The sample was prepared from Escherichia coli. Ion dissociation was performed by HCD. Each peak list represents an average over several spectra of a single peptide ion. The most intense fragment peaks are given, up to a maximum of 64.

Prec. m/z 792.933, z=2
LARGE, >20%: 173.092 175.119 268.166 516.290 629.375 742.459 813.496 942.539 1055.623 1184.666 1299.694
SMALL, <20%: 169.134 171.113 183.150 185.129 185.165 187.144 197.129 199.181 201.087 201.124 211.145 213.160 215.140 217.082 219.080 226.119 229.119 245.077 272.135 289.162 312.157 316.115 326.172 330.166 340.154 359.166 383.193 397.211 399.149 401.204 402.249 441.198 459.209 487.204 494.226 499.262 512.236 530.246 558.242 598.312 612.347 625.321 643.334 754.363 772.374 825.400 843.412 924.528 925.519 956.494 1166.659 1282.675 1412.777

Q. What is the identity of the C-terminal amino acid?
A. Arginine, i.e. R.

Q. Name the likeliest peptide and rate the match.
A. ATLDELEALLNINR, 0.99

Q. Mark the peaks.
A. 942.539 = y8 | 813.496 = y7 | 1055.623 = y9 | 629.375 = y5 | 516.290 = y4 | 742.459 = y6 | 1299.694 = y11 | 1184.666 = y10 | 175.119 = y1 | 173.092 = b2 | 268.166 = b3-18 | 215.140 = int TL | 289.162 = y2 | 229.119 = int LD | 245.077 = int DE | 401.204 = b4 | 512.236 = b5-18 | 330.166 = int TLD | 402.249 = y3 | 530.246 = b5 | 1412.777 = y12 | 197.129 = int TL-18 | 201.124 = int LD-28 | 272.135 = y2-17 | 187.144 = int TL-28 | 625.321 = b6-18 | 772.374 = b7 | 925.519 = y8-17 | 459.209 = int TLDE | 924.528 = y8-18 | 499.262 = y4-17 | 754.363 = b7-18 | 383.193 = b4-18 | 643.334 = b6 | 825.400 = b8-18 | 843.412 = b8 | 185.129 = int AL | 312.157 = int TLD-18 | 1166.659 = y10-18 | 201.087 = int EA | 217.082 = int DE-28 | 1282.675 = y11-17 | 487.204 = int DELE | 956.494 = b9 | 612.347 = y5-17

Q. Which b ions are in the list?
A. b2, b4, b5, b6, b7, b8 and b9.